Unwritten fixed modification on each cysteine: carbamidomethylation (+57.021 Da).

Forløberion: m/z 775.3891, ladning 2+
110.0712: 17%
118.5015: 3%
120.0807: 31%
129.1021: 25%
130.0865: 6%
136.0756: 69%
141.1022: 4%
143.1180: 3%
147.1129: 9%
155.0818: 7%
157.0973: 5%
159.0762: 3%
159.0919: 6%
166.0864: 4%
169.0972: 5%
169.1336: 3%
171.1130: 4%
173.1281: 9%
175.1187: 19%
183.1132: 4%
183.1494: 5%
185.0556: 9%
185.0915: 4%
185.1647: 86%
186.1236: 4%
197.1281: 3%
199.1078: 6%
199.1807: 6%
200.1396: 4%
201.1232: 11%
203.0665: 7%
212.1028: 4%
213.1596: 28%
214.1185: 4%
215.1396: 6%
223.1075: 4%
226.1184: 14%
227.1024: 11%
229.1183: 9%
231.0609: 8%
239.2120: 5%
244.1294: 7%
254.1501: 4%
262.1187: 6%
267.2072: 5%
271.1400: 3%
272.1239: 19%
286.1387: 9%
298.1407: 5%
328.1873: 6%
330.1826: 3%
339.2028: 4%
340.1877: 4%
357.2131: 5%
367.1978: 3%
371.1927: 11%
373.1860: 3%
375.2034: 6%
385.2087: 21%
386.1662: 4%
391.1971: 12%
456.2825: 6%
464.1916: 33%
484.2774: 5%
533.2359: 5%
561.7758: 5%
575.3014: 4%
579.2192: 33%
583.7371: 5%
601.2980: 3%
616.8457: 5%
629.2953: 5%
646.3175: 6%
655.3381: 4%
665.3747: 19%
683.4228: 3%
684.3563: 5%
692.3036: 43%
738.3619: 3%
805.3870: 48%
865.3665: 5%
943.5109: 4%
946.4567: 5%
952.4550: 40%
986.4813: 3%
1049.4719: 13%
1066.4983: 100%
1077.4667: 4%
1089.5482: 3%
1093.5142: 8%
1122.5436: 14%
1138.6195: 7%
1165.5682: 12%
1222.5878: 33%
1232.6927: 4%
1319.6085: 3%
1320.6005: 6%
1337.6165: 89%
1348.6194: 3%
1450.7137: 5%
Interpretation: VIDGVNFLIDCER [near certain]
Modifications: only the fixed ones
Molecular formula: C67H108N18O22S
Theoretical neutral mass: 1548.7606 Da
Precursor mass error: +1.9 ppm
Matched intensity: 63%
Observed mass: 1548.764 Da
Termini: one end was not made by the enzyme
Order not shown by the fragments: V1-I2, C11-E12
Peak annotations: {"y8+": 1066.4983, "y11+": 1337.6165, "a2+": 185.1647, "y6+": 805.3870, "y5+": 692.3036, "y7+": 952.4550, "y4+": 579.2192, "y10+": 1222.5878, "y3+": 464.1916, "immonium F": 120.0807, "b2+": 213.1596, "int GV-CO": 129.1021, "b4+": 385.2087, "int DGV": 272.1239, "y1+": 175.1187, "y8-NH3+": 1049.4719, "y9+": 1165.5682, "int ID-CO": 201.1232, "int ID": 229.1183, "int IDG": 286.1387, "int NF": 262.1187, "y11-NH3+": 1320.6005, "b3+": 328.1873, "a5+": 456.2825, "int NFL": 375.2034, "a4+": 357.2131, "int GV": 157.0973, "b5+": 484.2774, "int VN-CO": 186.1236, "int VN": 214.1185, "int DGVN": 386.1662, "b4-H2O+": 367.1978, "int GVN": 271.1400, "y11-H2O+": 1319.6085}

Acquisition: The sample comes from Bos taurus. Experimental condition: material: rod outer segment membranes. Digested with trypsin. Instrument used: Orbitrap Exploris 480. Fragmentation used: HCD.